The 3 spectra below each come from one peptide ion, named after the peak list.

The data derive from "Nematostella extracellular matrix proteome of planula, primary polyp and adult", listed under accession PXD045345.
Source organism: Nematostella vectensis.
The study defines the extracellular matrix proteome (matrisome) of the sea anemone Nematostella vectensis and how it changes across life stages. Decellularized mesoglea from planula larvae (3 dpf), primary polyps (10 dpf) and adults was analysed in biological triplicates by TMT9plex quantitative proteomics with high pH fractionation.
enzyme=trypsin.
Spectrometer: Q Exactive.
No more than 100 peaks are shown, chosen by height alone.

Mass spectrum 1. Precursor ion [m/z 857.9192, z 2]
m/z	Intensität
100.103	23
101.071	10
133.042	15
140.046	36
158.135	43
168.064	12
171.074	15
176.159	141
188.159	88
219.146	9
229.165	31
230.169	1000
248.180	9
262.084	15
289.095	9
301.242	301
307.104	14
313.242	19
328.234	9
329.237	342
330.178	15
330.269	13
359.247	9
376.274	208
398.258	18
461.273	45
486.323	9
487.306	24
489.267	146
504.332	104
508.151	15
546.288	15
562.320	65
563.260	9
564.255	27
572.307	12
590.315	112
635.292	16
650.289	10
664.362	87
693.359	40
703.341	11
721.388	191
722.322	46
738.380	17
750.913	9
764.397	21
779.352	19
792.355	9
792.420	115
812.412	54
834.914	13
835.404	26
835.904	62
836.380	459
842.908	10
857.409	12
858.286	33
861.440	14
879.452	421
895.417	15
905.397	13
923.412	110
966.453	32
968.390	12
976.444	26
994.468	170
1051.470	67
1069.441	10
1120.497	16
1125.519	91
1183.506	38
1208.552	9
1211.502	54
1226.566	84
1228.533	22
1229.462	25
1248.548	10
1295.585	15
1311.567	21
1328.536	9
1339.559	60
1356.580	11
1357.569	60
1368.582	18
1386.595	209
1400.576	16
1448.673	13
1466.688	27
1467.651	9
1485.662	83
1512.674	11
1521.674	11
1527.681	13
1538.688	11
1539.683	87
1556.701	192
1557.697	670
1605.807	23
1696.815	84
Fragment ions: 376.27 = y1 +K(tmt); 504.33 = y2 +Q; 664.36 = y3 +C(cam); 721.39 = y4 +G; 792.42 = y5 +A; 879.45 = y6 +S; 1125.52 = y8 +MD; 563.26 = y8++; 1226.57 = y9 +T; 1386.60 = y10 +C(cam); 329.24 = b1 +(tmt)-V; 489.27 = b2 +C(cam); 590.32 = b3 +T; 836.38 = b5 +MD; 923.41 = b6 +S; 1051.47 = b8 +AG; 1211.50 = b9 +C(cam); 1339.56 = b10 +Q; 359.25 = y1-NH3; 486.32 = y2-H2O; 487.31 = y2-NH3; 861.44 = y6-H2O; 1208.55 = y9-H2O; 1368.58 = y10-H2O; 572.31 = b3-H2O; 703.34 = b4-H2O; 905.40 = b6-H2O; 976.44 = b7-H2O; 301.24 = a1; 461.27 = a2; 562.32 = a3; 895.42 = a6; 1183.51 = a9; 1311.57 = a10; 262.08 = internal C(cam)T; 289.10 = internal C(cam)Q; 508.15 = internal C(cam)TMD; 101.07 = immonium Q; 133.04 = immonium C(cam); 230.17 = whole tag
Peptide: (tmt)-VC(cam)TMDSAGC(cam)QK(tmt)
Estimated confidence: very high, 99%
Molecular formula: C63[13C]8H121N17[15N]2O23S3 | Protein: Kazal-like domain-containing protein (NEMVEDRAFT_v1g113718, A7SCV7) | Location: 236-246 | Observed mass: 1713.824 Da

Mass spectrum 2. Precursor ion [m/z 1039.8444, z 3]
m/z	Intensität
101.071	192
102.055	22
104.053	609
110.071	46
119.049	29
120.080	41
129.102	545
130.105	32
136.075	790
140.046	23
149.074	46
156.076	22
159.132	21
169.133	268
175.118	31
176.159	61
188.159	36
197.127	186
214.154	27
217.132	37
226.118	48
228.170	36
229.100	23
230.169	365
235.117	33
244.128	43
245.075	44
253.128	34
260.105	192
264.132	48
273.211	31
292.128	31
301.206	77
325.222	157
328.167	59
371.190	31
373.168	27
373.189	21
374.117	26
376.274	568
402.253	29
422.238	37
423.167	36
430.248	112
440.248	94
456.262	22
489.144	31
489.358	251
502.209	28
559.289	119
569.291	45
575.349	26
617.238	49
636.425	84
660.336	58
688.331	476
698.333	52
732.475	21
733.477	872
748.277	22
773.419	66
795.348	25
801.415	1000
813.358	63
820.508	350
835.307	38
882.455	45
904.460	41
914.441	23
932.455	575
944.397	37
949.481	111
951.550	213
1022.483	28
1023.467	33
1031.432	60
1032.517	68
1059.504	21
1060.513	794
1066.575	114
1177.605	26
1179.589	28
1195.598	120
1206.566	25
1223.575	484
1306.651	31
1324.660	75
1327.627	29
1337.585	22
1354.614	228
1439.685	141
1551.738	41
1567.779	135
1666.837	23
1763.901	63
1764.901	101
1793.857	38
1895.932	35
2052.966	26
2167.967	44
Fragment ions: 376.27 = y1 +K(tmt); 489.36 = y2 +L; 636.43 = y3 +F; 733.48 = y4 +P; 820.51 = y5 +S; 951.55 = y6 +M; 1066.58 = y7 +D; 1324.66 = y9 +EE; 1439.69 = y10 +D; 1793.86 = b13; 1177.61 = y8-H2O; 1306.65 = y9-H2O; 328.17 = internal MPV; 373.19 = internal LMQ; 374.12 = internal DEE; 423.17 = internal MQY; 489.14 = internal DEED; 101.07 = immonium Q; 102.06 = immonium E; 104.05 = immonium M; 120.08 = immonium F; 136.08 = immonium Y; 230.17 = whole tag
Peptide: AEEELMQYMPVK(tmt)DEEDMSPFLK(tmt)
Estimated confidence: high, 90%
Molecular formula: C132[13C]8H219N27[15N]2O44S3 | Protein: Propionyl-CoA carboxylase alpha chain, mitochondrial (NEMVEDRAFT_v1g171935, A7SLP5) | Location: 619-640 | Observed mass: 3116.511 Da

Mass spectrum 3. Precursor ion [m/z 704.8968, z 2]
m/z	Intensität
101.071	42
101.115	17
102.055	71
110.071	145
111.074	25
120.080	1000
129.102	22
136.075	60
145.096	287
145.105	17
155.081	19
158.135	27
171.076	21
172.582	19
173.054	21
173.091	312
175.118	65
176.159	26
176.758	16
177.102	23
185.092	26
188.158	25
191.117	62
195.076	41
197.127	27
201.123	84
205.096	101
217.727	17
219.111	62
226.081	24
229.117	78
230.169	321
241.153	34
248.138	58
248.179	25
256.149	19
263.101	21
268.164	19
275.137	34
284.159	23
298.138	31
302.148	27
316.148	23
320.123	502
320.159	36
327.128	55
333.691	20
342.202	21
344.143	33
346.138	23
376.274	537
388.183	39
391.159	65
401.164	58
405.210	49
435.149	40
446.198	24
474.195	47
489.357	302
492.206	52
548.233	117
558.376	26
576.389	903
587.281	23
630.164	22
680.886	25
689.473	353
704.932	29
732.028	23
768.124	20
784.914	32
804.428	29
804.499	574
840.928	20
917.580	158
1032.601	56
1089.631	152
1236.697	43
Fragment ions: 376.27 = y1 +K(tmt); 489.36 = y2 +L; 576.39 = y3 +S; 689.47 = y4 +I; 804.50 = y5 +D; 917.58 = y6 +I; 1032.60 = y7 +D; 1089.63 = y8 +G; 1236.70 = y9 +F; 173.09 = b2 +TA; 320.16 = b3 +F; 492.21 = b5 +GD; 558.38 = y3-H2O; 155.08 = b2-H2O; 302.15 = b3-H2O; 474.20 = b5-H2O; 587.28 = b6-H2O; 145.10 = a2; 173.05 = internal GD; 177.10 = internal FG-CO; 191.12 = internal AF-CO; 201.12 = internal IS; 205.10 = internal FG; 219.11 = internal AF; 229.12 = internal DI; 298.14 = internal DIS-H2O; 316.15 = internal DIS; 320.12 = internal FGD; 342.20 = internal IDI; 344.14 = internal DID; 391.16 = internal AFGD; 401.16 = internal GDID; 120.08 = immonium F; 230.17 = whole tag
Peptide: TAFGDIDISLK(tmt)
Estimated confidence: very high, 99%
Molecular formula: C61[13C]4H106N13[15N]O20 | Protein: Integrin beta (NEMVEDRAFT_v1g80868, A7RGD5) | Location: 426-436 | Observed mass: 1407.779 Da